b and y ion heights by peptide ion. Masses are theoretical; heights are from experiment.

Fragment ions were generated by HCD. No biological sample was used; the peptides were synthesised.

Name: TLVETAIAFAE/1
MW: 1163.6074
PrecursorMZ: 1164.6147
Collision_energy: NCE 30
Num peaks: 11
215.1390 42 b2
219.0975 5 y2
314.2074 27 b3
366.1660 14 y3
437.2031 7 y4
443.2500 36 b4
544.2977 27 b5
550.2871 7 y5
615.3348 100 b6
728.4189 34 b7
799.4560 31 b8

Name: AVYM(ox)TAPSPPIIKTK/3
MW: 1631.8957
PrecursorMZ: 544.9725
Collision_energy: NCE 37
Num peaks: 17
147.1128 29 y1
171.1128 23 b2
248.1605 19 y2
334.1761 13 b3
350.2418 22 y6(2+)
376.2554 31 y3
398.7682 70 y7(2+)
489.3395 30 y4
490.8106 5 y9(2+)
582.2592 6 b5
602.4236 18 y5
653.2963 14 b6
699.4763 100 y6
796.5291 71 y7
883.5612 8 y8
980.6139 46 y9
1152.6987 5 y11

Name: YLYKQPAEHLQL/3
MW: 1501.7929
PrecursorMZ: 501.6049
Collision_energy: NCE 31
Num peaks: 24
132.1019 30 y1
260.1605 12 y2
277.1547 58 b2
348.6894 2 b5(2+)
373.2445 3 y3
397.2158 3 b6(2+)
404.2216 12 y7(2+)
440.2180 7 b3
510.3035 13 y4
532.2984 15 y9(2+)
565.7851 38 b9(2+)
568.3130 8 b4
613.8300 36 y10(2+)
622.3271 17 b10(2+)
639.3461 14 y5
670.3721 14 y11(2+)
686.3564 10 b11(2+)
696.3715 25 b5
710.3832 9 y6
807.4359 100 y7
935.4945 7 y8
993.5040 13 b8
1063.5895 7 y9
1130.5629 3 b9

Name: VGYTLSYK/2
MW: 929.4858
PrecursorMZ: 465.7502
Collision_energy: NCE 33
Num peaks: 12
147.1128 18 y1
157.0972 18 b2
310.1761 29 y2
320.1605 2 b3
387.7053 1 y6(2+)
397.2082 49 y3
421.2082 1 b4
510.2922 27 y4
611.3399 44 y5
621.3243 2 b6
774.4033 30 y6
831.4247 100 y7

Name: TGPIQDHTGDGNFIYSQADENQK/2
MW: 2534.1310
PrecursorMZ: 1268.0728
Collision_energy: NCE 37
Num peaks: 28
147.1128 20 y1
159.0764 3 b2
256.1292 73 b3
275.1714 43 y2
369.2133 32 b4
389.2143 100 y3
497.2718 12 b5
518.2569 77 y4
597.2627 21 b12(2+)
612.2988 21 b6
633.2839 84 y5
670.7969 26 b13(2+)
704.3210 79 y6
749.3577 71 b7
832.3795 35 y7
843.3737 10 y15(2+)
850.4053 53 b8
907.4268 7 b9
919.4116 84 y8
1022.4537 54 b10
1079.4752 14 b11
1082.4749 69 y9
1193.5182 47 b12
1195.5590 21 y10
1340.5865 48 b13
1342.6273 12 y11
1453.6707 36 b14
1685.7401 11 y15

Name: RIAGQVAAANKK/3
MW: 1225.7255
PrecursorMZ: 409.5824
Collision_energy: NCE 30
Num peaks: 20
147.1128 10 y1
230.6475 2 y4(2+)
263.6584 14 b5(2+)
266.1661 9 y5(2+)
270.1924 2 b2
275.2078 13 y2
301.6847 11 y6(2+)
313.1927 7 b6(2+)
348.7112 3 b7(2+)
351.2189 2 y7(2+)
389.2507 10 y3
398.2510 9 b4
460.2878 27 y4
526.3096 100 b5
531.3250 62 y5
602.3621 51 y6
625.3780 40 b6
696.4152 9 b7
701.4304 6 y7
767.4523 2 b8

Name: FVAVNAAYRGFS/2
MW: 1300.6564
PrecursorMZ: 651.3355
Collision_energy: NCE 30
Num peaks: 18
106.0499 2 y1
247.1441 92 b2
253.1183 1 y2
318.1812 87 b3
417.2496 6 b4
443.2143 1 y8(2+)
466.2408 8 y4
531.2925 2 b5
602.3297 2 b6
629.3042 20 y5
700.3413 43 y6
771.3784 35 y7
885.4213 100 y8
984.4897 36 y9
992.5312 2 b9
1049.5527 2 b10
1055.5269 87 y10
1154.5953 3 y11

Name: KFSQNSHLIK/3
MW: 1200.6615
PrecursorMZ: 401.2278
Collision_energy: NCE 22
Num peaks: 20
147.1128 22 y1
187.1441 43 y3(2+)
255.6736 5 y4(2+)
260.1969 10 y2
276.1707 2 b2
299.1896 5 y5(2+)
373.2809 10 y3
415.2012 25 b7(2+)
420.2403 5 y7(2+)
463.7563 45 y8(2+)
471.7432 35 b8(2+)
491.2613 2 b4
510.3398 12 y4
528.2853 20 b9(2+)
537.2905 100 y9(2+)
597.3719 10 y5
711.4148 12 y6
829.3951 8 b7
839.4734 5 y7
926.5054 5 y8

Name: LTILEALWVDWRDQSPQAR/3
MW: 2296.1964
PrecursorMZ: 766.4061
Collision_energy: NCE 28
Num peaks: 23
175.1190 4 y1
215.1390 28 b2
328.2231 12 b3
441.3072 6 b4
471.2674 3 y4
479.2467 3 y8(2+)
558.2994 2 y5
570.3497 3 b5
572.2863 63 y9(2+)
629.7998 13 y10(2+)
641.3868 5 b6
679.3340 24 y11(2+)
686.3580 8 y6
754.4709 2 b7
772.3737 76 y12(2+)
801.3849 2 y7
828.9157 47 y13(2+)
864.4343 75 y14(2+)
928.9556 100 y15(2+)
985.4976 88 y16(2+)
1042.0397 46 y17(2+)
1092.5635 13 y18(2+)
1143.5654 2 y9

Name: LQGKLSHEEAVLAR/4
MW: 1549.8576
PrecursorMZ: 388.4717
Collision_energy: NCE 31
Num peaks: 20
175.1190 34 y1
180.1237 7 y3(2+)
242.1499 22 b2
246.1561 62 y2
299.1714 2 b3
341.5137 3 b9(3+)
359.2401 100 y3
447.2456 11 b8(2+)
458.3085 14 y4
462.7485 4 y8(2+)
506.2645 3 y9(2+)
511.7669 31 b9(2+)
529.3456 10 y5
547.2855 23 b10(2+)
562.8066 3 y10(2+)
596.8196 1 b11(2+)
653.3617 3 b12(2+)
658.3882 6 y6
764.4413 3 b7
787.4308 5 y7

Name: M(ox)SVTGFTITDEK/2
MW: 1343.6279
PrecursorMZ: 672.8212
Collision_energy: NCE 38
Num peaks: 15
147.1128 20 y1
235.0747 100 b2
276.1554 51 y2
334.1431 58 b3
391.1823 31 y3
435.1908 4 b4
492.2300 80 y4
506.2533 2 y9(2+)
605.3141 26 y5
706.3618 31 y6
853.4302 11 y7
910.4517 27 y8
1011.4993 35 y9
1110.5677 6 y10
1197.5997 3 y11

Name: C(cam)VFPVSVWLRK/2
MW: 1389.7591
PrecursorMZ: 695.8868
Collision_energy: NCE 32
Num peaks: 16
147.1128 4 y1
260.1064 80 b2
303.2139 3 y2
394.7425 1 y6(2+)
407.1747 17 b3
416.2980 3 y3
444.2767 2 y7(2+)
492.8031 22 y8(2+)
566.3373 28 y9(2+)
602.3773 9 y4
701.4457 5 y5
788.4777 26 y6
887.5461 11 y7
984.5989 100 y8
1131.6674 45 y9
1230.7357 1 y10